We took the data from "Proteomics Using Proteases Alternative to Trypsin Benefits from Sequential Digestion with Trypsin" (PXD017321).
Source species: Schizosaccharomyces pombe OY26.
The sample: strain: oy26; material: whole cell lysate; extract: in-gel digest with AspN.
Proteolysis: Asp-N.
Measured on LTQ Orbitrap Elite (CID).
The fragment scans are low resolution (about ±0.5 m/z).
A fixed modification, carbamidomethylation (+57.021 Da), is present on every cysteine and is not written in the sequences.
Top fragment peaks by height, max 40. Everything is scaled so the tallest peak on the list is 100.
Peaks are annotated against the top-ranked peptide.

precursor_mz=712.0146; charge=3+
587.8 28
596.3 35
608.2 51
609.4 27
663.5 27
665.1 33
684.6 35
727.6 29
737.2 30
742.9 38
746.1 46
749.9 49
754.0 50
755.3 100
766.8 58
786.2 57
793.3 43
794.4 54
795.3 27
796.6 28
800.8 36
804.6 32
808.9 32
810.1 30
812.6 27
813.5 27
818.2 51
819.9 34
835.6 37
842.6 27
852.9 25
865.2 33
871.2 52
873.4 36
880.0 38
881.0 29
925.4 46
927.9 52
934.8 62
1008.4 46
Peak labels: [(812.6, "y7"), (800.8, "y14 2+"), (880.0, "y16 2+"), (596.3, "b11 2+"), (755.3, "b14 2+"), (852.9, "b16 2+"), (934.8, "b17 2+"), (1008.4, "b18 2+"), (842.6, "y15-H2O 2+")]
Best candidate: DFLGTKVNGCVMSVPVYFT
ID confidence: 0.90
Modified residues: only the fixed ones
Molecular formula: C97H148N22O28S2
Calculated monoisotopic mass: 2133.0275 Da
Precursor mass error: -2.6 ppm
Intensity explained: 25%
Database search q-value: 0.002